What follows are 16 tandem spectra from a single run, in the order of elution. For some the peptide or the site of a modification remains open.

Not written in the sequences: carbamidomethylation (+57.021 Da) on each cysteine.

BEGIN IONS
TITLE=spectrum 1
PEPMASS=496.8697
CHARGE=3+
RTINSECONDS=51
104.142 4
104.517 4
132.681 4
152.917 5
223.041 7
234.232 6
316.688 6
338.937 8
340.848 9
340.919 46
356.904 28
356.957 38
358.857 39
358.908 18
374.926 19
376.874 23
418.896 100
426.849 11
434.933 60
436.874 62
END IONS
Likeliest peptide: no reliable match
Precursor neutral mass: 1487.587 Da

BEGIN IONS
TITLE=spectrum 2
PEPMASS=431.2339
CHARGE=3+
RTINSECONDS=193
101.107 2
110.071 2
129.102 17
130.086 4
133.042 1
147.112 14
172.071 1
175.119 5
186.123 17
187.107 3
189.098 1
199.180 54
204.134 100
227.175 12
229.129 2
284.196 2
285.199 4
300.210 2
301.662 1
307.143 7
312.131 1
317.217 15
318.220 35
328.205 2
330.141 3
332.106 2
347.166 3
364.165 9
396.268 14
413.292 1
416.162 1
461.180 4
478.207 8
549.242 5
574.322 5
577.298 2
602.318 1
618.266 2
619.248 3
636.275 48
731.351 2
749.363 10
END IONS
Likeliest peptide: none found
Precursor neutral mass: 1290.680 Da

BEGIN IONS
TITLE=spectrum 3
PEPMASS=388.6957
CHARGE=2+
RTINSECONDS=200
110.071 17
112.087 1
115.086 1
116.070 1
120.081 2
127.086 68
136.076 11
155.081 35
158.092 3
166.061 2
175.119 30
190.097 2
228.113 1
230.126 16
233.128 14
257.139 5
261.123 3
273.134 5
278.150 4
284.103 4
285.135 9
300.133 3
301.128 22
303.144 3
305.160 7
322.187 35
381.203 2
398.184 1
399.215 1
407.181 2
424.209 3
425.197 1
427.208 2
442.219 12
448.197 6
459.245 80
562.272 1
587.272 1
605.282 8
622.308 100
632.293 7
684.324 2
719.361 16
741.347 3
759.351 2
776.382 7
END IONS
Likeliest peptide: unassigned
Precursor neutral mass: 775.377 Da

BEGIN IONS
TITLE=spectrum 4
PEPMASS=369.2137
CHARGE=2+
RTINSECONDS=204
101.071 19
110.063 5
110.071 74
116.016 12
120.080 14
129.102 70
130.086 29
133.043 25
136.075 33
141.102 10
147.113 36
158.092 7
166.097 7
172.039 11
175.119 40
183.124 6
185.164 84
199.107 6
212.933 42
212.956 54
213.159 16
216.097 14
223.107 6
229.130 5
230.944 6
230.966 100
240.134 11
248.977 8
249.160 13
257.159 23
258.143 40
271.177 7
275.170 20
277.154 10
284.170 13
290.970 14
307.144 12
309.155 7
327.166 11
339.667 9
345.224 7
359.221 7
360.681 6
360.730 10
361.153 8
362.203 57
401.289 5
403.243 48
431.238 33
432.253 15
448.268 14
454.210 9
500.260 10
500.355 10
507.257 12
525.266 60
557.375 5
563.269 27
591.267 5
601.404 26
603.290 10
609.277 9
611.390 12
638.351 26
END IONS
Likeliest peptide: none found
Precursor neutral mass: 736.413 Da

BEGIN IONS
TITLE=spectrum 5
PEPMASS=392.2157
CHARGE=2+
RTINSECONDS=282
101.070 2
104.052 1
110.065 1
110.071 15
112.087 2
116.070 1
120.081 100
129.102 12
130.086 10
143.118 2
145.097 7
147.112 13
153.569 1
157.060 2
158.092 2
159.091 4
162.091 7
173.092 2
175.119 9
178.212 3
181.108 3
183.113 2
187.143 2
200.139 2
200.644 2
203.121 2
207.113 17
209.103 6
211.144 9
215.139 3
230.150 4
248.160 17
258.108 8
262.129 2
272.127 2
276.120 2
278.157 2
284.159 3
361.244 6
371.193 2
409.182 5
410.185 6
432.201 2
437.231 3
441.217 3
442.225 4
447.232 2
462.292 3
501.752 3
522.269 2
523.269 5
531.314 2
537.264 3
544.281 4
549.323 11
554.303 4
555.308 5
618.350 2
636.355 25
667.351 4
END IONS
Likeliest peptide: FSSTLTK
P(correct): 98%
Other contenders: none close
Formula: C35H58N8O12
Calculated monoisotopic mass: 782.4174 Da
Precursor neutral mass: 782.417 Da
Order not fixed by the main ion series: none
Assigned peaks: [(147.112, "y1"), (248.160, "y2"), (361.244, "y3"), (462.292, "y4"), (549.323, "y5"), (636.355, "y6"), (129.102, "y1-H2O"), (130.086, "y1-NH3"), (230.150, "y2-H2O"), (531.314, "y5-H2O"), (618.350, "y6-H2O"), (207.113, "a2"), (187.143, "internal TL-CO"), (215.139, "internal TL"), (258.108, "internal SST-H2O"), (276.120, "internal SST"), (120.081, "immonium F")]

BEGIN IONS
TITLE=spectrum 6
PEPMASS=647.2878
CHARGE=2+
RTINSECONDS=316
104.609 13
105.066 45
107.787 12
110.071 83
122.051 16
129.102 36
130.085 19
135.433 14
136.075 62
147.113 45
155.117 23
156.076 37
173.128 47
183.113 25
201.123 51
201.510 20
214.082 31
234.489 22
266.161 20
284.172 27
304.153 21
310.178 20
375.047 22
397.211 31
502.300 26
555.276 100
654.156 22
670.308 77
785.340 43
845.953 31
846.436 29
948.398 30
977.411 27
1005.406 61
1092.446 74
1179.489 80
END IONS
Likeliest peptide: unknown
Precursor neutral mass: 1292.561 Da

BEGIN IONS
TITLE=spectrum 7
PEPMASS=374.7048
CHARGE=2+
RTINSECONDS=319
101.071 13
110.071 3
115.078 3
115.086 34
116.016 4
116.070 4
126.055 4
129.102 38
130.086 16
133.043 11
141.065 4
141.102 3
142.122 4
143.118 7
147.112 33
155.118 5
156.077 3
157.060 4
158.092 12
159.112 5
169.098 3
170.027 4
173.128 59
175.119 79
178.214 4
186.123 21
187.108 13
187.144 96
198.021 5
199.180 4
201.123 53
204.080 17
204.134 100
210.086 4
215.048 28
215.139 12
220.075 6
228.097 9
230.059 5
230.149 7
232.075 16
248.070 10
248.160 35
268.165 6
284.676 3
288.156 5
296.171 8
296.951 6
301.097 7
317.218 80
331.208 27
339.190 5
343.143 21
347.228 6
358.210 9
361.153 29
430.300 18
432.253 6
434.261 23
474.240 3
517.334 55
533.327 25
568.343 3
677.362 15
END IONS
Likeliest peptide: ACSLLGK
P(correct): 95%
Other contenders: none close
Formula: C31H57N9O10S
Calculated monoisotopic mass: 747.3949 Da
Precursor neutral mass: 747.395 Da
Order not fixed by the main ion series: none
Assigned peaks: [(147.112, "y1"), (204.134, "y2"), (317.218, "y3"), (430.300, "y4"), (517.334, "y5"), (677.362, "y6"), (232.075, "b2"), (129.102, "y1-H2O"), (130.086, "y1-NH3"), (186.123, "y2-H2O"), (187.108, "y2-NH3"), (301.097, "b3-H2O"), (204.080, "a2"), (343.143, "internal CSL-H2O"), (361.153, "internal CSL"), (474.240, "internal CSLL"), (133.043, "immonium C(cam)")]

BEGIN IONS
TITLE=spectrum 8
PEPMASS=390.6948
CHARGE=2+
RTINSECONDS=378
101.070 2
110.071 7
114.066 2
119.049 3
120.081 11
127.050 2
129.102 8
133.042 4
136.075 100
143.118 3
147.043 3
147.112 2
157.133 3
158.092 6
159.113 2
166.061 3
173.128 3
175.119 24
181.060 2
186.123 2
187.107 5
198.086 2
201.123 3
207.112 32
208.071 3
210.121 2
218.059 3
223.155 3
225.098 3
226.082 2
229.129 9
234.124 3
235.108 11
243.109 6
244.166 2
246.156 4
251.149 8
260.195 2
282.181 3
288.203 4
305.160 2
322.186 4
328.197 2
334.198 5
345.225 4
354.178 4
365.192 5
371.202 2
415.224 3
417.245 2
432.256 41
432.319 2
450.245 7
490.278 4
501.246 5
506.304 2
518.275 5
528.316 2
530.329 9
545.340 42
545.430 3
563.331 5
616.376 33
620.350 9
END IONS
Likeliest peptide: GCGAFLR
P(correct): 25%
Other contenders: something else - 75%
Precursor neutral mass: 779.375 Da
Assigned peaks: [(175.119, "y1"), (288.203, "y2"), (506.304, "y4"), (563.331, "y5"), (218.059, "b2"), (158.092, "y1-NH3"), (120.081, "immonium F"), (133.042, "immonium C(cam)")]

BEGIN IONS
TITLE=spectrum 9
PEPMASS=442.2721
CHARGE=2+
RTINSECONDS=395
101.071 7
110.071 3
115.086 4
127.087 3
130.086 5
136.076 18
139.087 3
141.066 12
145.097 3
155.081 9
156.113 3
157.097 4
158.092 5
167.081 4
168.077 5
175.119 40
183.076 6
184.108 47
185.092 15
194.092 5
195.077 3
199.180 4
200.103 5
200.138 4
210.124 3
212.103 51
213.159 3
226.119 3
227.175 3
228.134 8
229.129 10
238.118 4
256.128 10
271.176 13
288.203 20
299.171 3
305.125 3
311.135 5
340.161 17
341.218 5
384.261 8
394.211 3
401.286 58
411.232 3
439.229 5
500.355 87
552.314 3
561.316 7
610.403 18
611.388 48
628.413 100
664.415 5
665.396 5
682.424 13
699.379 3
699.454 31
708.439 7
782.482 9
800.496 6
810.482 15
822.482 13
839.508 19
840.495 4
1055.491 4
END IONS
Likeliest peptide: SPALQVLR
P(correct): 50%
Other contenders: [Acetyl]-AAAVAGILR - 10%; something else - 40%
Precursor neutral mass: 882.530 Da
Assigned peaks, taking the likeliest candidate: [(175.119, "y1"), (288.203, "y2"), (628.413, "y5"), (699.454, "y6"), (185.092, "b2"), (256.128, "b3"), (158.092, "y1-NH3"), (271.176, "y2-NH3"), (611.388, "y5-NH3"), (682.424, "y6-NH3"), (167.081, "b2-H2O"), (238.118, "b3-H2O"), (157.097, "a2"), (228.134, "a3"), (341.218, "internal LQV"), (101.071, "immonium Q")]

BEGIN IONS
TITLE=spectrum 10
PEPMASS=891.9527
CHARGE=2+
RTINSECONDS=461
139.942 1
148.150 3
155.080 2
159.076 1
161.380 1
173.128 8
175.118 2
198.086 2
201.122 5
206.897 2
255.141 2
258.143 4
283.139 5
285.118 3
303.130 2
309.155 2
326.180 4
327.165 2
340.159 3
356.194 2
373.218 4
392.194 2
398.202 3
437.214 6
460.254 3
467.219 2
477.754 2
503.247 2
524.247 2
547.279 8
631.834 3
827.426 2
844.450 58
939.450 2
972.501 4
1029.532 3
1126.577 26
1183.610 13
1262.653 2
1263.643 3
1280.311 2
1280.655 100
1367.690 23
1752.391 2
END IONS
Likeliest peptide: none found
Precursor neutral mass: 1781.891 Da

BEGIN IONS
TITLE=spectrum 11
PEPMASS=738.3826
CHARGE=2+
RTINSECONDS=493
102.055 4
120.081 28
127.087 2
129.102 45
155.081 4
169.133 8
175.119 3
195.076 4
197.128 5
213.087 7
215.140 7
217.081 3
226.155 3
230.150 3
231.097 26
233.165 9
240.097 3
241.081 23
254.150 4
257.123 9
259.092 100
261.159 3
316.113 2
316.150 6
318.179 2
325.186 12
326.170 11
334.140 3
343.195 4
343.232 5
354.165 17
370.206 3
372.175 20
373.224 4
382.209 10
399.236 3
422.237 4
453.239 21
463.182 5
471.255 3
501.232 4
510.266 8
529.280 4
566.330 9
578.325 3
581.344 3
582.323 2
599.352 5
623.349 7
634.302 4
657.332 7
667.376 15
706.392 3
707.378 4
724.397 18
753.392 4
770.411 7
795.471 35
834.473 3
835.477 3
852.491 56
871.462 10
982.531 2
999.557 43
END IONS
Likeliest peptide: none found
Precursor neutral mass: 1474.751 Da

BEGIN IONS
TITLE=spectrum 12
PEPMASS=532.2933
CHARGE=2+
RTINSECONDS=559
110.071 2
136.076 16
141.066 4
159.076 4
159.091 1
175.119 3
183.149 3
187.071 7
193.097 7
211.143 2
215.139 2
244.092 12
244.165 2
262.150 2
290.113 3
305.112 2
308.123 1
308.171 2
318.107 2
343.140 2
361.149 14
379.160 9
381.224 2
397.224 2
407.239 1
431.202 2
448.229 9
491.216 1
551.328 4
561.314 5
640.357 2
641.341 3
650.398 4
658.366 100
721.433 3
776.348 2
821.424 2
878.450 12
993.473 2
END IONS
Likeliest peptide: none found
Precursor neutral mass: 1062.572 Da

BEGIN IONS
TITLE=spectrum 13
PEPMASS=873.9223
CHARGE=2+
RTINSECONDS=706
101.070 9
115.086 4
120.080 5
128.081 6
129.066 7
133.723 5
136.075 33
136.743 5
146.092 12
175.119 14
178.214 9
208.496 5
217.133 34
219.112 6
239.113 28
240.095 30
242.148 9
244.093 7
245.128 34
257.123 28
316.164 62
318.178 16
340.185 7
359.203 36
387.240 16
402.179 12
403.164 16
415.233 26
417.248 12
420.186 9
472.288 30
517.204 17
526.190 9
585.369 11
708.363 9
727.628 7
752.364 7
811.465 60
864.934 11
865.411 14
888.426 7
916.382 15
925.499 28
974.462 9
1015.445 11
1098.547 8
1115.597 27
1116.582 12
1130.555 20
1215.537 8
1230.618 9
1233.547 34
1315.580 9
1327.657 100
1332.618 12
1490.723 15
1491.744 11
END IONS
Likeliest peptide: no peptide assigned
Precursor neutral mass: 1745.830 Da

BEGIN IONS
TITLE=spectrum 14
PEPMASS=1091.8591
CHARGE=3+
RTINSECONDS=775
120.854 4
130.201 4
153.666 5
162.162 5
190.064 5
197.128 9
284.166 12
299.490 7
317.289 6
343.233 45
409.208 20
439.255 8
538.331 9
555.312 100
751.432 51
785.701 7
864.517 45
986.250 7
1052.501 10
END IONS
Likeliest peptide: no confident match
Precursor neutral mass: 3272.555 Da

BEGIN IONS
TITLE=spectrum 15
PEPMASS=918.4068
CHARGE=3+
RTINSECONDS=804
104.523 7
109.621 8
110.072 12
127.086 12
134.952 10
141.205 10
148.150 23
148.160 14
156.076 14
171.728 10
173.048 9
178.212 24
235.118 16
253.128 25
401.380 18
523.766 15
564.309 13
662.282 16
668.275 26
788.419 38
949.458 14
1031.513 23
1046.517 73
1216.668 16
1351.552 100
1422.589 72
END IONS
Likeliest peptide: unknown
Precursor neutral mass: 2752.199 Da

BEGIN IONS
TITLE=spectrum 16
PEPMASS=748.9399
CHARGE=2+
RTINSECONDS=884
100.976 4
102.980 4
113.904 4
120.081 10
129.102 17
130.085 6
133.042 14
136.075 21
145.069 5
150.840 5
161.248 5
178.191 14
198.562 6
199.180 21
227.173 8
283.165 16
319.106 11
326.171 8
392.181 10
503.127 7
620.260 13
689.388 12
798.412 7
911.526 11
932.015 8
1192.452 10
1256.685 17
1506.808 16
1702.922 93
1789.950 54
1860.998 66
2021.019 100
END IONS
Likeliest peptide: not identified
Precursor neutral mass: 1495.865 Da

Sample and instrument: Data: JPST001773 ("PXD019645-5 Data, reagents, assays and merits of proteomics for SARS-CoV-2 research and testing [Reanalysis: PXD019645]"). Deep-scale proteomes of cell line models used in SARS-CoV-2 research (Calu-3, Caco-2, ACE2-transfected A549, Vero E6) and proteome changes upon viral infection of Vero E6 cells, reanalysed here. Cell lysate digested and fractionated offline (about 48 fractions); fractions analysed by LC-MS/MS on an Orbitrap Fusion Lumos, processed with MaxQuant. The digestion used trypsin. The instrument in this experiment was Orbitrap Fusion Lumos.